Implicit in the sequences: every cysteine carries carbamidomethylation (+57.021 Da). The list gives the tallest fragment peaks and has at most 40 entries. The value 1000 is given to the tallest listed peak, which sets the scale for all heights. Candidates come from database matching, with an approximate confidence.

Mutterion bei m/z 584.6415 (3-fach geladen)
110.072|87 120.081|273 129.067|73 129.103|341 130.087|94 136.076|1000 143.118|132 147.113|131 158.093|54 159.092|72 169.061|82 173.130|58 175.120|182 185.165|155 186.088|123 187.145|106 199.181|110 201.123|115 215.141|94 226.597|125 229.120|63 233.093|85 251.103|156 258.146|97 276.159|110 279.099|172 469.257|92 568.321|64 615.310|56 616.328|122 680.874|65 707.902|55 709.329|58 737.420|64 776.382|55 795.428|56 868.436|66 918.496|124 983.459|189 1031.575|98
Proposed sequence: YDLN[+0.9840]TIISSKPKDEK (0.95)
Backbone bonds with an ion: 7 of 14
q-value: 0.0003
Measured neutral mass: 1750.903 Da
Stretches of unproven order: Y1-D2, N4-I6, S8-K10, P11-D13
Fragment ions: imm Y 136.08, y_1-18 129.10, b_2 279.10, a_2 251.10, y_1 147.11, y_8 918.50, y_5 616.33, internal IS 201.12, y_2 276.16, internal TI-28 187.15, y_9 1031.58, y_2-18 258.15, internal TI 215.14, y_1-17 130.09, y_12^2+ 680.87, y_13^2+ 737.42, internal DL 229.12, internal IS-28 173.13

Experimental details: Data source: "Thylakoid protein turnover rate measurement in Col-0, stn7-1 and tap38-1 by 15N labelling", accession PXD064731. Derived from Arabidopsis thaliana. Conditions of this sample: strain: Col-0; genotype: wild type; treatment: 15N metabolic labelling. Proteolysis was carried out with trypsin. Fragmentation by HCD; spectra measured on Orbitrap Exploris 240.